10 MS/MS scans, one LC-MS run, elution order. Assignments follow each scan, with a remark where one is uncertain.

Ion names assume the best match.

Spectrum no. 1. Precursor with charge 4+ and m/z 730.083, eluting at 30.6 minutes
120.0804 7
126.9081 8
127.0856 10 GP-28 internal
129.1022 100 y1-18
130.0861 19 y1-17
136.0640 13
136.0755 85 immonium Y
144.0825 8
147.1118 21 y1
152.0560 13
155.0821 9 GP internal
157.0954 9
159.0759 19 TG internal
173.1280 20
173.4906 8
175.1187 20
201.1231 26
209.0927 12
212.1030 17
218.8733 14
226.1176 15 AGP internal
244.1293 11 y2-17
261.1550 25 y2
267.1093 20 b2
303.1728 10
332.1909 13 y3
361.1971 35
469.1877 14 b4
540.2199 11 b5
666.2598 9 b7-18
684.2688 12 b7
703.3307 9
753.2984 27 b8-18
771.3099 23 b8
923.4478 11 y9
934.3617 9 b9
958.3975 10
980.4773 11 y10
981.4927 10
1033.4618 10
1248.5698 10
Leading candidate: HEAMAGSSYTGAGAGTGTGTTAGPHGSNVANK [90%]
PTMs: none
Chemical formula: C118H185N39O46S
Residues the ladder does not order: H1-E2, A3-M4, G6-S7, T10-A22, P24-V29

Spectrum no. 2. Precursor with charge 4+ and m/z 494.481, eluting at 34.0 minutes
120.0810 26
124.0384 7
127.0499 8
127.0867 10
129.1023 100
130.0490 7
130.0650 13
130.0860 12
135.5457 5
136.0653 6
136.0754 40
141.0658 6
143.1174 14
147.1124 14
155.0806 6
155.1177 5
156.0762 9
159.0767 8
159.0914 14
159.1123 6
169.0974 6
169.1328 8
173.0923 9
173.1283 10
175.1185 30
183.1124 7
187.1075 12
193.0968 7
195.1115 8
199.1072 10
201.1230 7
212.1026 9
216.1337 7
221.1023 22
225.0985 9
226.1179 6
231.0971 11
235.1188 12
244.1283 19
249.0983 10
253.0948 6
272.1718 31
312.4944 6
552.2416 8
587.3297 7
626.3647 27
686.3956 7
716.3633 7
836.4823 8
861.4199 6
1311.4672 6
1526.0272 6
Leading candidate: unknown

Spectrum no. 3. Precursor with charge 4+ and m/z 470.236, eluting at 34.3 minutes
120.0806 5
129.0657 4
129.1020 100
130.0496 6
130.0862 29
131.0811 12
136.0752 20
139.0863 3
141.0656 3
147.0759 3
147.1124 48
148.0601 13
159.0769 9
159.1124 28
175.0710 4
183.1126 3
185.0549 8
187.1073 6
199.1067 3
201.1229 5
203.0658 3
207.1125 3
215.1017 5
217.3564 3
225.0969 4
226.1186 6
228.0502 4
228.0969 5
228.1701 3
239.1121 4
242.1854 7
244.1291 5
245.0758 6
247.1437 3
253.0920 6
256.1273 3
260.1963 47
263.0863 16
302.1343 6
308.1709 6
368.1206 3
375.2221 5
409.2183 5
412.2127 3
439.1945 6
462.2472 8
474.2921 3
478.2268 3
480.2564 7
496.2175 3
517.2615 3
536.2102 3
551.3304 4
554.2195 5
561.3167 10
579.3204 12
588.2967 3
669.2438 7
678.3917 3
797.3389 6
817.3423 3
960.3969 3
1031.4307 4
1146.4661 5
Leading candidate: not identified

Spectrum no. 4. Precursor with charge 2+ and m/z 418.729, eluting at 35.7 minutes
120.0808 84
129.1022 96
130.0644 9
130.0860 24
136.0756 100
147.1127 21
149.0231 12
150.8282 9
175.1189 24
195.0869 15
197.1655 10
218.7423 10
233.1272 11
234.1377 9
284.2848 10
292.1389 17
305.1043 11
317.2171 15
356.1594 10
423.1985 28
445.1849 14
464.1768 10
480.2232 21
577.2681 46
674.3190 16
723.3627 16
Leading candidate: unassigned

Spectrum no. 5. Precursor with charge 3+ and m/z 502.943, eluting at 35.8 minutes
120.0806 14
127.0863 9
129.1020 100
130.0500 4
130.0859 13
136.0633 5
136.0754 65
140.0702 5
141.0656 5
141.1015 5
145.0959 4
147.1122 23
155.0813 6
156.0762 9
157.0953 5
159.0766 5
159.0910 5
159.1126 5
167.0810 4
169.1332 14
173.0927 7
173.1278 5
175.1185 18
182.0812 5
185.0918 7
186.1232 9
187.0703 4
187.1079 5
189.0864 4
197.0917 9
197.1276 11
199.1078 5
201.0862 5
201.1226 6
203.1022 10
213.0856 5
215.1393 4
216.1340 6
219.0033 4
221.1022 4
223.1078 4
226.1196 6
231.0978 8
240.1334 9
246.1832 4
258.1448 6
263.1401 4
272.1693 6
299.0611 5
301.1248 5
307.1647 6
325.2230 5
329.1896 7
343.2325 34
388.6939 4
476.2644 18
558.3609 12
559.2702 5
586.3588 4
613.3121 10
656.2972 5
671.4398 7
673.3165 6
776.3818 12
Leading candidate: none found

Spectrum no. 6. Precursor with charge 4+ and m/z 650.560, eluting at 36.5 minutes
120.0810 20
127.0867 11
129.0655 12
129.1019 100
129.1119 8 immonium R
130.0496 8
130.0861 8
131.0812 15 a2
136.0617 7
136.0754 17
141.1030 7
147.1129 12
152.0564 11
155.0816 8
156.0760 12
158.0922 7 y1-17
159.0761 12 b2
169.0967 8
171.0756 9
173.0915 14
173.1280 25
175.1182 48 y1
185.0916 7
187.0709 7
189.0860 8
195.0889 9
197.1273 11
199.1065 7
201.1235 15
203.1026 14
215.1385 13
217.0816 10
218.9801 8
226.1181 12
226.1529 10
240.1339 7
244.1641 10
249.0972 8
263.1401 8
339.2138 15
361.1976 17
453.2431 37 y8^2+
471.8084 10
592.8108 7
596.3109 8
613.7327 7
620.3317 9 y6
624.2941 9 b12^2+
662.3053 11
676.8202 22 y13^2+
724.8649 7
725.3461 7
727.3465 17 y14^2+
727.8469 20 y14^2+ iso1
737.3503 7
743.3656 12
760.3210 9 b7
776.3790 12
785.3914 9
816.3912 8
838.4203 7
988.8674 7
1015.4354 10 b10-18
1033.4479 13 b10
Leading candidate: ASDTNDRVSSITSSSADERSSGLTR [90%]
PTMs: none
Chemical formula: C100H171N35O46
Residues the ladder does not order: A1-S2, D3-R7, V8-S10, S13-D17, E18-R19, S20-T24

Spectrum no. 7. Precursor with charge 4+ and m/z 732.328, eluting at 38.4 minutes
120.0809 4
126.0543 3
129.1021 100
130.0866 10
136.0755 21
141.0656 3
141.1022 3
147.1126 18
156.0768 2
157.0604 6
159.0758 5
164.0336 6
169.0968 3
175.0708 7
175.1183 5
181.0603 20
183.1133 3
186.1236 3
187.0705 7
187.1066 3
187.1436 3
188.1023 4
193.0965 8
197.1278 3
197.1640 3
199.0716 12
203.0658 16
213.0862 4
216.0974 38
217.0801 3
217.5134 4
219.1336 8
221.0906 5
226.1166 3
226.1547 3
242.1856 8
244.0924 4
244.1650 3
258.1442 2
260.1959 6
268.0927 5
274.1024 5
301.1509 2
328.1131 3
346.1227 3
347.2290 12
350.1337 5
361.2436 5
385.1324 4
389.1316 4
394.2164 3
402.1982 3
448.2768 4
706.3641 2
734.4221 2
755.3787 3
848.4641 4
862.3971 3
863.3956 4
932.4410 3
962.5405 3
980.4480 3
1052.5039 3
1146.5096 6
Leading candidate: no reliable match

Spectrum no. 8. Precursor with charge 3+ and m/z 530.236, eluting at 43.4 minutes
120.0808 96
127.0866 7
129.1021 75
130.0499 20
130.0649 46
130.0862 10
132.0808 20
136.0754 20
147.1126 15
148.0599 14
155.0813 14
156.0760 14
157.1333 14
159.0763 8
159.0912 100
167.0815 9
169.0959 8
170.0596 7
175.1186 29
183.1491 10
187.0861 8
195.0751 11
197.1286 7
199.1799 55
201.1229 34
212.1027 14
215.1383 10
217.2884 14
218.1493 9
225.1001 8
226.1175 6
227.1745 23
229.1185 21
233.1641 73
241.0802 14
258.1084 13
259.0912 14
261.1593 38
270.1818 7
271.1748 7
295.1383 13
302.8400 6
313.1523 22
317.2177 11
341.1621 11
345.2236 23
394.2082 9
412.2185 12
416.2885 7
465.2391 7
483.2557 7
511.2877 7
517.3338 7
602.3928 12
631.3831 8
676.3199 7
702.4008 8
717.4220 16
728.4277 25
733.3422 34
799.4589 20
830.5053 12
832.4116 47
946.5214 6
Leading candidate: unidentified

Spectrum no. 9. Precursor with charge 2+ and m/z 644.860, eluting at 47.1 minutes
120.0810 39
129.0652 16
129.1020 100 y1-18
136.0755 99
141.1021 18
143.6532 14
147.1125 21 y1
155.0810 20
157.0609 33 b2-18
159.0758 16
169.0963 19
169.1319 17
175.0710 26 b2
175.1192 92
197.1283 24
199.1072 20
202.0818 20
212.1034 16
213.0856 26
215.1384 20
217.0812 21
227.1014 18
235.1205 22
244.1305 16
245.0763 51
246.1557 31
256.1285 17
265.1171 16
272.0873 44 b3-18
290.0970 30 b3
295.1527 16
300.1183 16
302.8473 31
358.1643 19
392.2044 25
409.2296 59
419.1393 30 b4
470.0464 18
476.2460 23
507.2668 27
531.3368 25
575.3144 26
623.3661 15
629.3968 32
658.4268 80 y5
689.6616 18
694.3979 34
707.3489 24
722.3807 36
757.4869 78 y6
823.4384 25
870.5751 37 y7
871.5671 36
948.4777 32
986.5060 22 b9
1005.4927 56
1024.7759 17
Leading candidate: SSDELVEIIRK [95%]
PTMs: none
Chemical formula: C55H97N15O20
Residues the ladder does not order: E7-I9

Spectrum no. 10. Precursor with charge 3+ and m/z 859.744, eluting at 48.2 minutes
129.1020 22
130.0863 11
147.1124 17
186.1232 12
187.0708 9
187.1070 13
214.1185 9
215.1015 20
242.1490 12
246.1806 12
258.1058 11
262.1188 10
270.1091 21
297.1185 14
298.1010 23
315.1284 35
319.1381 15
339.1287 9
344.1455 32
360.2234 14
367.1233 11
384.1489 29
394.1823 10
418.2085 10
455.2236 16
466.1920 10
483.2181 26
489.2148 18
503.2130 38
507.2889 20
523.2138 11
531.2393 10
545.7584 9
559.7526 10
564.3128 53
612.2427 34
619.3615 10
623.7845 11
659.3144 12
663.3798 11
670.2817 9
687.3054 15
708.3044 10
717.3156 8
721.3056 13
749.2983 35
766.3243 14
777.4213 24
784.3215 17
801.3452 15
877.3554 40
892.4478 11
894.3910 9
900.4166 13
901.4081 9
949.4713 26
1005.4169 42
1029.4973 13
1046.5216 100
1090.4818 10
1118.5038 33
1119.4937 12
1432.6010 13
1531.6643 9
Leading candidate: unknown

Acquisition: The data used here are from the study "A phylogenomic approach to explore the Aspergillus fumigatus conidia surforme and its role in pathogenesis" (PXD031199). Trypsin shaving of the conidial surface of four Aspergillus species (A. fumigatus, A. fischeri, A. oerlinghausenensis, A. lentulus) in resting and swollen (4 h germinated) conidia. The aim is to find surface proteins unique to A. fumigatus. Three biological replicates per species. Sample details: material: conidial surface peptides (trypsin shaving); medium: potato dextrose agar. For digestion, trypsin was used. The instrument in this experiment was Q Exactive HF.